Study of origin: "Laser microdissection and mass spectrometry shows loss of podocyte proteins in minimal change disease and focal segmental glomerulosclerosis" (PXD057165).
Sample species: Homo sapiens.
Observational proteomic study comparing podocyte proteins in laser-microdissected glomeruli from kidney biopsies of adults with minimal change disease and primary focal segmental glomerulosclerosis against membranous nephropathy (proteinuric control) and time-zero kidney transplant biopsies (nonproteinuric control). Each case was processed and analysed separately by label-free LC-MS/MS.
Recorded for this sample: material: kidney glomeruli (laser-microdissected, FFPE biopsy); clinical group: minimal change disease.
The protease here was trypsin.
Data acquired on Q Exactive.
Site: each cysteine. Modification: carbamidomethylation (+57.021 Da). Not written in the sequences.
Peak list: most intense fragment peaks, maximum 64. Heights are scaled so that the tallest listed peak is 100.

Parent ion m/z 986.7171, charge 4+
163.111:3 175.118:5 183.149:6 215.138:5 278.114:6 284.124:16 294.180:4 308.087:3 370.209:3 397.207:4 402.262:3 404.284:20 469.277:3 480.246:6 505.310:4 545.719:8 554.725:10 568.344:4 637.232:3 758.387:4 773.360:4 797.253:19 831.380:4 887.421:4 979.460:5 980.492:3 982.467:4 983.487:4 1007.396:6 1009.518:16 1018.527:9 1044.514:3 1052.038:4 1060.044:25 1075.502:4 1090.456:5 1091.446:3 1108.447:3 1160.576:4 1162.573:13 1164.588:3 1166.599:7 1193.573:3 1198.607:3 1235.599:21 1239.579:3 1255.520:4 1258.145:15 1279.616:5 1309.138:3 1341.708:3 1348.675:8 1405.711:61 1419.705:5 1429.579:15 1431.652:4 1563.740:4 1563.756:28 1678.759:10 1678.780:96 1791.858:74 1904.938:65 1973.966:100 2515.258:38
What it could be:
* CPDYTCPITFSSPADITILLDGSASVGSHNFDTTKR, 99%
Mods: only the fixed ones | Molecular formula: C170H263N45O59S2 | Calculated monoisotopic mass: 3942.8404 Da | Precursor error: -0.3 ppm | Explained intensity: 59% | Bonds covered: 18 of 35 | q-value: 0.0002 | From protein: Collagen alpha-1(VI) chain (COL6A1, P12109) | Location: 815-850
Explained peaks: y16 = 1678.780 | y17 = 1791.858 | y18 = 1904.938 | y24 = 2515.258 | y15 = 1563.756 | y20^2 = 1060.044 | b6 = 797.253 | y19^2 = 1009.518 | internal-PAD = 284.124 | b12 = 1429.579 | y24^2 = 1258.145 | y10 = 1162.573 | y8 = 1018.527 | y12 = 1348.675 | b8 = 1007.396 | y13 = 1419.705 | internal-IT = 215.138 | y1 = 175.118 | internal-PADI = 397.207 | y4 = 505.310 | y15-H2O^2 = 773.360 | b10 = 1255.520 | y17-H2O^2 = 887.421 | parent-NH3^4 = 982.467 | y16-NH3^2 = 831.380 | b5 = 637.232 | b9 = 1108.447